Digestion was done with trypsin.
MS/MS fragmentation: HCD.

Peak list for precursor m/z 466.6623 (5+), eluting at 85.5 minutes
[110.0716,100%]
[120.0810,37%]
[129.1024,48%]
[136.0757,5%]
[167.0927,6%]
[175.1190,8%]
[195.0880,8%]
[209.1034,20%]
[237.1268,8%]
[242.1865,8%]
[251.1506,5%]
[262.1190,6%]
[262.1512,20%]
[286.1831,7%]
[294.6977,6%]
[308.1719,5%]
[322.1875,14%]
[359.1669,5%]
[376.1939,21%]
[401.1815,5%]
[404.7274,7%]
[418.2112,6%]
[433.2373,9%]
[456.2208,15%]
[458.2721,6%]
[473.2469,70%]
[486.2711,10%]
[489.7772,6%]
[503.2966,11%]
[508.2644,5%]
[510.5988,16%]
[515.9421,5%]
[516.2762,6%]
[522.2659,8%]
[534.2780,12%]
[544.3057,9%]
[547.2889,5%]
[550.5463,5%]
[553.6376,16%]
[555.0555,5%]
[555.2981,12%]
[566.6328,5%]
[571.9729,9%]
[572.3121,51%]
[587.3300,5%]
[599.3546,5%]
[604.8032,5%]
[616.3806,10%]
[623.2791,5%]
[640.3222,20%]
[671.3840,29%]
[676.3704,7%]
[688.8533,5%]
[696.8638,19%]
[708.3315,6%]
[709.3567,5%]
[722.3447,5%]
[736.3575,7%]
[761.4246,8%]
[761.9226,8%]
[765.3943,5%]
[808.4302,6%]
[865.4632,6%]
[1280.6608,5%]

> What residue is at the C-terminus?
R, arginine.

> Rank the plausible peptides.
LKFNLLAHLADDLGHVVPNSR (secure, 98%)

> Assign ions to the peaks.
110.0716 immonium H, 120.0810 immonium F, 167.0927 int. GH-CO, 175.1190 y1, 195.0880 int. GH, 209.1034 int. AH, 237.1268 y4²⁺, 242.1865 b2, 251.1506 int. HL, 262.1190 int. FN, 262.1512 y2, 308.1719 int. LGH, 322.1875 int. LAH, 359.1669 y3-NH3, 376.1939 y3, 404.7274 y7²⁺, 433.2373 y8²⁺, 456.2208 y4-NH3, 473.2469 y4, 486.2711 b4-NH3, 489.7772 y9²⁺, 503.2966 b4, 510.5988 y14³⁺, 534.2780 y15³⁺, 547.2889 y10²⁺, 553.6376 b15³⁺, 571.9729 y16³⁺, 572.3121 y5, 599.3546 b5-NH3, 604.8032 y11²⁺, 616.3806 b5, 640.3222 y12²⁺, 671.3840 y6, 676.3704 b12²⁺, 696.8638 y13²⁺, 761.4246 b14²⁺, 761.9226 b14²⁺ iso1, 765.3943 y14²⁺, 865.4632 y8

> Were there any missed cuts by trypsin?
The peptide has 1, after K2.

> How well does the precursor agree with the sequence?
Theoretical m/z 466.6613; mass error +2.1 ppm.

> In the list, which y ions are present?
y1, y2, y3, y4, y5, y6, y7, y8, y9, y10, y11, y12, y13, y14, y15 and y16.